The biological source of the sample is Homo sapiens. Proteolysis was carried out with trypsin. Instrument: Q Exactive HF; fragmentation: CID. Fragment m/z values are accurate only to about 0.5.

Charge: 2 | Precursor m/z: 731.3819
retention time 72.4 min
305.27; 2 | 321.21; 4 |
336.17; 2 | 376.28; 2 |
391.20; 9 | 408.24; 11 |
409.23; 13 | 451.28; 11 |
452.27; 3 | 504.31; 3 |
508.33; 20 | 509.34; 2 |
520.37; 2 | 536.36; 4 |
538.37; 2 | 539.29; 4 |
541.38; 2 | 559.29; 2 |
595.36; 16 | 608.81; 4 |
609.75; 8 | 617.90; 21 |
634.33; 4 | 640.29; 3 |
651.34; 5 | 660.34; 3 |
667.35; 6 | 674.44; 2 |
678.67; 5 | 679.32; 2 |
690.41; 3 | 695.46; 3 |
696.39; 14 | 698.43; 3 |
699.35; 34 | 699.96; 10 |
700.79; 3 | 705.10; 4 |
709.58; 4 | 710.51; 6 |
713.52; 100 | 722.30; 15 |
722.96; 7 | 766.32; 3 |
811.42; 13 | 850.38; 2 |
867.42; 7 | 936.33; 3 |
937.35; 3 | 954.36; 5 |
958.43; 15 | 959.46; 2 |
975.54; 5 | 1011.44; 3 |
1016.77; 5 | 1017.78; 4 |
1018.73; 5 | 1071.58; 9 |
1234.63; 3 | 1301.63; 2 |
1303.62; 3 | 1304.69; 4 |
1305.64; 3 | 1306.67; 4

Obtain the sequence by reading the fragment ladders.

The precursor ion at m/z 731.3819 carries charge 2+, so its neutral mass is 1460.749 Da.

Here is the y series, read from the C-terminus and starting from water plus a proton (19.018):
y1 451.28: +432.26 = K(+304.21)
y2 508.33: +57.05 = G
y3 595.36: +87.03 = S
y4 696.39: +101.03 = T
y5 811.42: +115.03 = D
y6 958.43: +147.01 = a mass that would fit F, or M(+15.99)
y7 1071.58: +113.15 = L/I
y8 1234.63: +163.05 = Y
Step from the final y ion to the whole peptide (MH+): 227.13 = a gap that may be A + R, or L/I + N, or Q + V (this step gives no order)

b series from the N-terminal end, starting value H+ (1.007):
b 391.20: +390.19 = a gap, not read here
b 504.31: +113.11 = L/I
b 651.34: +147.03 = a mass that would fit F, or M(+15.99)
b 766.32: +114.98 = D
b 867.42: +101.10 = T
b 954.36: +86.94 = S
b 1011.44: +57.08 = G
The gap from the last b ion to the whole peptide (MH+, less water) is 432.31, which corresponds to K(+304.21)

These singly charged ions give only part of the sequence: <227.13>YL<147.03>DTSGK[+304.2071]. I and L are not distinguished.

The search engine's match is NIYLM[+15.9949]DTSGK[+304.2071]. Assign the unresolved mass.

Gap 227.13 -> NI (227.127)
Gap 147.03 -> M[+15.9949] (147.035)
Calculated mass 1460.751 Da; observed 1460.749 Da.

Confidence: confident, 99%
Peaks accounted for: 391.20: b3+ | 451.28: y1+ | 452.27: y1+ M+1 | 504.31: b4+ | 508.33: y2+ | 509.34: y2+ M+1 | 536.36: y7++ | 595.36: y3+ | 617.90: y8++ | 634.33: b5-NH3+ | 651.34: b5+ | 674.44: y9++ | 679.32: y4-NH3+ | 696.39: y4+ | 722.30: precursor-H2O++ | 766.32: b6+ | 811.42: y5+ | 850.38: b7-NH3+ | 867.42: b7+ | 936.33: b8-H2O+ | 954.36: b8+ | 958.43: y6+ | 959.46: y6+ M+1 | 1011.44: b9+ | 1071.58: y7+ | 1234.63: y8+